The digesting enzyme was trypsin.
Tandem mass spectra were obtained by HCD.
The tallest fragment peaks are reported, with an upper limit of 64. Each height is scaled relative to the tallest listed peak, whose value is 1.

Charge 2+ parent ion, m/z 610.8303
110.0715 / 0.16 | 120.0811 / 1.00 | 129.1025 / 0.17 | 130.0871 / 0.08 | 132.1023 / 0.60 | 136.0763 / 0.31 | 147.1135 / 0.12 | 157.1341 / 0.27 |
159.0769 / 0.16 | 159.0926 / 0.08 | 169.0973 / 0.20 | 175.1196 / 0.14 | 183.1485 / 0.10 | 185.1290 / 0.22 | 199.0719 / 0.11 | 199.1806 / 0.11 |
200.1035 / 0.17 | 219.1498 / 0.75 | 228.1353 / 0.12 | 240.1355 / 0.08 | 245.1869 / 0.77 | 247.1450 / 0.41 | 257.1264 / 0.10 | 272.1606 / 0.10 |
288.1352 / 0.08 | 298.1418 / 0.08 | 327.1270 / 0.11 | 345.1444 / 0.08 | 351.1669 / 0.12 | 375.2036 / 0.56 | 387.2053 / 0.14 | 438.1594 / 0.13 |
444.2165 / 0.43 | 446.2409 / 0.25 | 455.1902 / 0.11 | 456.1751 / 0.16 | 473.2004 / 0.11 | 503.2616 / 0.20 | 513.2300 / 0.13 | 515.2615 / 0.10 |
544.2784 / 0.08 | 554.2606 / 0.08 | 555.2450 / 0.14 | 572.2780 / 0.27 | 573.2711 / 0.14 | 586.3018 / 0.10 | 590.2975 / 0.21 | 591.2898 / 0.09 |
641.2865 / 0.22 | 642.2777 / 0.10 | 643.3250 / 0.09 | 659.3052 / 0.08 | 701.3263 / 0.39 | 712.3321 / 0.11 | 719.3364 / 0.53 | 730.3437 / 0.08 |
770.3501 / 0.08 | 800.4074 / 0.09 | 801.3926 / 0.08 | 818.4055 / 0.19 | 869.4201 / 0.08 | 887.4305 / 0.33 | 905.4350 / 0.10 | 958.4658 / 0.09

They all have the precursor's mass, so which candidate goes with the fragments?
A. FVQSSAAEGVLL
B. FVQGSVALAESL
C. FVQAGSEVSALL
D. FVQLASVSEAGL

Option: C; peptide: FVQAGSEVSALL. How many b and y ions does each candidate match? 4 for A, 3 for B, 10 for C and 3 for D.

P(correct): 0.99
Peaks accounted for: y1 = 132.1023 | y2 = 245.1869 | b2 = 247.1450 | b3 = 375.2036 | b4 = 446.2409 | b5 = 503.2616 | b6 = 590.2975 | b7 = 719.3364 | b8 = 818.4055 | b9 = 905.4350 | b6-H2O = 572.2780 | b6-NH3 = 573.2711 | b7-H2O = 701.3263 | b9-H2O = 887.4305 | b10-H2O = 958.4658 | a2 = 219.1498 | AL-CO internal = 157.1341 | SA internal = 159.0769 | AL internal = 185.1290 | QA internal = 200.1035 | VQ internal = 228.1353 | QAG internal = 257.1264 | SAL internal = 272.1606 | imm. F = 120.0811